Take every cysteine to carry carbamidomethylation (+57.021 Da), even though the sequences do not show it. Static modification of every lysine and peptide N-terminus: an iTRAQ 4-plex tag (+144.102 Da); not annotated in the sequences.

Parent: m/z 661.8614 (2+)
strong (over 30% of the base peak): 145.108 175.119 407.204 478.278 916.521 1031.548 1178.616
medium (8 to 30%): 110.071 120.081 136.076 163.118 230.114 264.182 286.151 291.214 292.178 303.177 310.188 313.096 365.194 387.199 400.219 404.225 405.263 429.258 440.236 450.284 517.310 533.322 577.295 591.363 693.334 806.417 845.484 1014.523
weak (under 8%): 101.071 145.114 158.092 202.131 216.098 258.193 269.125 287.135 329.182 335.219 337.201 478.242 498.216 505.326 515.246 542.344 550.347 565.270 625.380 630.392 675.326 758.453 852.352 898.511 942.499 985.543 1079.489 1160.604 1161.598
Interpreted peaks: 175.12 [y1 +R], 303.18 [y2 +Q], 404.23 [y3 +T], 517.31 [y4 +I], 630.39 [y5 +L], 758.45 [y6 +Q], 845.48 [y7 +S], 916.52 [y8 +A], 1031.55 [y9 +N[Deamidated]], 292.18 [b1 +F], 407.20 [b2 +N[Deamidated]], 478.24 [b3 +A], 565.27 [b4 +S], 693.33 [b5 +Q], 806.42 [b6 +L], 158.09 [y1-NH3], 286.15 [y2-NH3], 387.20 [y3-NH3], 898.51 [y8-H2O], 1014.52 [y9-NH3], 675.33 [b5-H2O], 264.18 [a1], 216.10 [int. SQ], 230.11 [int. TQ], 269.13 [int. ASQ-H2O], 287.14 [int. ASQ], 329.18 [int. SQL], 400.22 [int. ASQL], 101.07 [Q immonium], 120.08 [F immonium], 145.11 [tag ion]
Assignment: FN[Deamidated]ASQLITQR
Est. probability: 0.99
PTMs: deamidation on N2
Monoisotopic mass: 1321.7112 Da
Error: -2.2 ppm
Matched intensity: 57%
Cleavages seen: 9 of 9
From protein: Prohibitin-2 (Phb2, O35129)
Taxon: Mus musculus
Neutral mass: 1321.708 Da

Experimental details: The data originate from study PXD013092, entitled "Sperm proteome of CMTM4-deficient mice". Derived from Mus musculus. Conditions of this sample: material: sperm; itraq mix: Cmtm4 knockout and wild type. Protease for the digest: trypsin. Instrument | Q Exactive.